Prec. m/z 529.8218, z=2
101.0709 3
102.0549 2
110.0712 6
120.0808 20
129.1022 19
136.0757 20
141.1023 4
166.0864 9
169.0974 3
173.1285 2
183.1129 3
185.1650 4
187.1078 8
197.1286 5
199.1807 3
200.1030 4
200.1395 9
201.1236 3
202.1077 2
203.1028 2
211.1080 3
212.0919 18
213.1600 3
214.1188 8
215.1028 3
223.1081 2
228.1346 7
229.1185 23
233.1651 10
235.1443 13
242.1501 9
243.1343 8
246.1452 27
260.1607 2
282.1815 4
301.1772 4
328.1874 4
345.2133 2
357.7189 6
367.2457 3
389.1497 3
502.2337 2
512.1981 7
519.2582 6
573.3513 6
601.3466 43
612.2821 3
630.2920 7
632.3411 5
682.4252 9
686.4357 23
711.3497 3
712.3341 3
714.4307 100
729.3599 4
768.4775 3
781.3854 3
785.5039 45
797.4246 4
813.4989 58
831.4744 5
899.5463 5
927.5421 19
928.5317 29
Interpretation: RPIYALVNL 99%
Precursor error: +0.6 ppm | From protein: Non-structural maintenance of chromosomes element 1 homolog (NSMCE1, Q8WV22) | Species: Homo sapiens | Neutral mass: 1057.629 Da | Residues the ladder does not order: R1-I3, Y4-A5
Interpreted peaks:
- b6, 714.4307
- b7, 813.4989
- a7, 785.5039
- b5, 601.3466
- y2, 246.1452
- a6, 686.4357
- y2-NH3, 229.1185
- imm. Y, 136.0757
- b8, 927.5421
- int. VN, 214.1188
- y2-H2O, 228.1346
- b6²⁺, 357.7189
- a5, 573.3513
- a8, 899.5463
- b5²⁺, 301.1772
- int. LV-CO, 185.1650
- y3-NH3, 328.1874
- b3, 367.2457
- int. LV, 213.1600
- y3, 345.2133

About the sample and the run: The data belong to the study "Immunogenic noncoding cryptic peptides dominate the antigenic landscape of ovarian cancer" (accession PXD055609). Material from Homo sapiens was analysed. Sample conditions: clinical group: metastatic ovarian cancer; extract: HLA class I immunopeptidome. These are peptides measured without any protease digest. Peptides were fragmented with HCD and the spectra were recorded on Orbitrap Eclipse.